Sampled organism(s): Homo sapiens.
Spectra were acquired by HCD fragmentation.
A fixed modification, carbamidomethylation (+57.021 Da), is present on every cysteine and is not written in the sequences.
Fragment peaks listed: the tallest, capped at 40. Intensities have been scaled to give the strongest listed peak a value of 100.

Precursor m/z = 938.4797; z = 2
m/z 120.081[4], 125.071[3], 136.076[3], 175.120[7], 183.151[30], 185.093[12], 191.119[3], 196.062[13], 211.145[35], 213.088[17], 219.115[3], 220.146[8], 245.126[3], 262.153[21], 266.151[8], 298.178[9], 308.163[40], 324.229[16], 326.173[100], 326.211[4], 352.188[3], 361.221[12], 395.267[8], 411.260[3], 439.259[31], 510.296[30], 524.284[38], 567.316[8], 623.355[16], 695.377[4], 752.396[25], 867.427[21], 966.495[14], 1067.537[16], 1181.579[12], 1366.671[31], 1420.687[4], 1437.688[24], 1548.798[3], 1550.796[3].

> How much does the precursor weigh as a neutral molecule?
Subtract 1.00728 from the m/z and multiply the result by 2: 1874.945 Da.

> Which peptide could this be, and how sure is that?
DPLLAGQNTVDEVYVSR (0.99)

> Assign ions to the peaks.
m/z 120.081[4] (?), 125.071[3] (?), 136.076[3] (imm(Y)), 175.120[7] (y1), 183.151[30] (internal PL-CO), 185.093[12] (a2), 191.119[3] (?), 196.062[13] (?), 211.145[35] (internal PL), 213.088[17] (b2), 219.115[3] (?), 220.146[8] (?), 245.126[3] (y2-NH3), 262.153[21] (y2), 266.151[8] (?), 298.178[9] (a3), 308.163[40] (b3-H2O), 324.229[16] (internal PLL), 326.173[100] (b3), 326.211[4] (?), 352.188[3] (?), 361.221[12] (y3), 395.267[8] (internal PLLA), 411.260[3] (a4), 439.259[31] (b4), 510.296[30] (b5), 524.284[38] (y4), 567.316[8] (b6), 623.355[16] (y5), 695.377[4] (b7), 752.396[25] (y6), 867.427[21] (y7), 966.495[14] (y8), 1067.537[16] (y9), 1181.579[12] (y10), 1366.671[31] (y12), 1420.687[4] (y13-NH3), 1437.688[24] (y13), 1548.798[3] (?), 1550.796[3] (y14).

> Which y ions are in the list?
y1, y2, y3, y4, y5, y6, y7, y8, y9, y10, y12, y13 and y14.

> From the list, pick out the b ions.
b2, b3, b4, b5, b6 and b7.

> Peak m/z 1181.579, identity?
The ion at m/z 1181.579 is y10, corresponding to the last 10 residues (NTVDEVYVSR), charge 1+.